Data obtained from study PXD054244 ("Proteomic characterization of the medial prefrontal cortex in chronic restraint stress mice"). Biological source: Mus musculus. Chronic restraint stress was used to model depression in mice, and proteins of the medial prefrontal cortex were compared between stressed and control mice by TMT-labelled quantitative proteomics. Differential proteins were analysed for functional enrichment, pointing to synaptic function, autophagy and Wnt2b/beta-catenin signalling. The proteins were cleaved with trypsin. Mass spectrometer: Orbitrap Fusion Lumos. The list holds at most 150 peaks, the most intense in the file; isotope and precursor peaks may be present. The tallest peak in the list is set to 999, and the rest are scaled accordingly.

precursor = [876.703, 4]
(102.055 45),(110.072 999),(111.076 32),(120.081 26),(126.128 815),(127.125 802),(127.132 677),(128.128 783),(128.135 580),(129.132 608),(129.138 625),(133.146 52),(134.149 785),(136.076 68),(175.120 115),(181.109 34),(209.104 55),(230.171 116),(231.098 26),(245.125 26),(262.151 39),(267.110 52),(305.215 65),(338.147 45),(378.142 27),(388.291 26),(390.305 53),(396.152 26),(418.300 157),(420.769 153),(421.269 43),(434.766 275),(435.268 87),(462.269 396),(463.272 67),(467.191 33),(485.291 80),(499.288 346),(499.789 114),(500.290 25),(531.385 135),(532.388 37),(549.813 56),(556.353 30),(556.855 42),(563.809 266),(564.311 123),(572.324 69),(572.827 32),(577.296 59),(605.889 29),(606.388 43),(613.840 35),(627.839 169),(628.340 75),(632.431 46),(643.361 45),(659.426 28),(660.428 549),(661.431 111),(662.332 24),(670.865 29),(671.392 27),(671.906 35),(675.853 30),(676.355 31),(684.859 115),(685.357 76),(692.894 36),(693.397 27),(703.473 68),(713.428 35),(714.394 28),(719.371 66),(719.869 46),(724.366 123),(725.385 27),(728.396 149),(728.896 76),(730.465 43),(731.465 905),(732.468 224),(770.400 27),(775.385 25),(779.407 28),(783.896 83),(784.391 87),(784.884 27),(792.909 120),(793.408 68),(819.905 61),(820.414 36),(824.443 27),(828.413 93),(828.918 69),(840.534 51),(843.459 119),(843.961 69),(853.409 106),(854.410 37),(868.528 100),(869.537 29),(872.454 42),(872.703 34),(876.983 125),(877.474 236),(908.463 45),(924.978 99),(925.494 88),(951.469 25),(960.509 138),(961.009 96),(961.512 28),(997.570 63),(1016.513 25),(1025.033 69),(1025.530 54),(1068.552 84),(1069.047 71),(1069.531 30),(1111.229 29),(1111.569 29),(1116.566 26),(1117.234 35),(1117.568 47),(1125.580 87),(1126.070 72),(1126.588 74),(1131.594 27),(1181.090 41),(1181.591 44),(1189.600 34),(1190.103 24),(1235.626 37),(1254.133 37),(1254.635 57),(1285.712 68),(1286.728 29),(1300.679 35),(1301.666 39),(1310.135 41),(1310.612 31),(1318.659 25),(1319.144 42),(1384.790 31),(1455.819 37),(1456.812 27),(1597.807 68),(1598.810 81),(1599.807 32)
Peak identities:
m/z 175.120: y1 +R
m/z 262.151: y2 +S
m/z 462.269: y4 +SI
m/z 577.296: y5 +D
m/z 724.366: y6 +F
m/z 853.409: y7 +E
m/z 1285.712: y8 +K[TMTpro]
m/z 643.361: y8^2
m/z 1384.790: y9 +V
m/z 692.894: y9^2
m/z 1455.819: y10 +A
m/z 843.459: y12^2 +TE
m/z 960.509: y14^2 +AY
m/z 1025.033: y15^2 +E
m/z 1068.552: y16^2 +S
m/z 1189.600: y18^2 +QN
m/z 418.300: b1 +[TMTpro]-L
m/z 531.385: b2 +L
m/z 660.428: b3 +E
m/z 731.465: b4 +A
m/z 868.528: b5 +H
m/z 434.766: b5^2
m/z 997.570: b6 +E
m/z 499.288: b6^2
m/z 563.809: b7^2 +E
m/z 627.839: b8^2 +Q
m/z 684.859: b9^2 +N
m/z 828.413: b12^2 +SEA
m/z 245.125: y2-NH3
m/z 1116.566: y17-H2O^2
m/z 1181.090: y18-NH3^2
m/z 1310.135: y20-NH3^2
m/z 675.853: b9-H2O^2
m/z 719.371: b10-H2O^2
m/z 783.896: b11-H2O^2
m/z 784.391: b11-NH3^2
m/z 819.905: b12-NH3^2
m/z 951.469: b14-H2O^2
m/z 390.305: a1
m/z 632.431: a3
m/z 703.473: a4
m/z 840.534: a5
m/z 872.454: precursor-NH3^4
m/z 181.109: internal-AH-CO
m/z 209.104: internal-AH
m/z 231.098: internal-TE
m/z 267.110: internal-HE
m/z 338.147: internal-EAH
m/z 378.142: internal-HEE-H2O
m/z 396.152: internal-HEE
m/z 467.191: internal-EAHE
m/z 102.055: Imm-E
m/z 110.072: Imm-H
m/z 120.081: Imm-F
m/z 136.076: Imm-Y
m/z 305.215: whole tag
m/z 126.128: tag reporter
m/z 127.125: tag reporter
m/z 127.132: tag reporter
m/z 128.128: tag reporter
m/z 128.135: tag reporter
m/z 129.132: tag reporter
m/z 129.138: tag reporter
m/z 133.146: tag reporter
m/z 134.149: tag reporter
m/z 111.076: Imm-H iso1
m/z 435.268: b5^2 iso1
m/z 463.272: y4 iso1
m/z 499.789: b6^2 iso1
m/z 500.290: b6^2 iso2
m/z 532.388: b2 iso1
m/z 564.311: b7^2 iso1
m/z 628.340: b8^2 iso1
m/z 661.431: b3 iso1
m/z 676.355: b9-H2O^2 iso1
m/z 685.357: b9^2 iso1
m/z 693.397: y9^2 iso1
m/z 719.869: b10-H2O^2 iso1
m/z 732.468: b4 iso1
m/z 820.414: b12-NH3^2 iso1
m/z 828.918: b12^2 iso1
m/z 843.961: y12^2 iso1
m/z 854.410: y7 iso1
m/z 869.537: b5 iso1
m/z 872.703: precursor-NH3^4 iso1
m/z 961.009: y14^2 iso1
m/z 961.512: y14^2 iso2
m/z 1025.530: y15^2 iso1
m/z 1069.047: y16^2 iso1
m/z 1181.591: y18-NH3^2 iso1
m/z 1190.103: y18^2 iso1
m/z 1456.812: y10 iso1
Likeliest peptide: [TMTpro]-LLEAHEEQNSEAYTEAVK[TMTpro]EFDSISR - secure
PTMs: a TMTpro tag on the N-terminus and a TMTpro tag on K18
Molecular formula: C140[13C]14H241N35[15N]4O53
Calculated mass: 3502.7713 Da
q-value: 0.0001
Protein match: Beta-soluble NSF attachment protein (Napb, P28663)
Organism: Mus musculus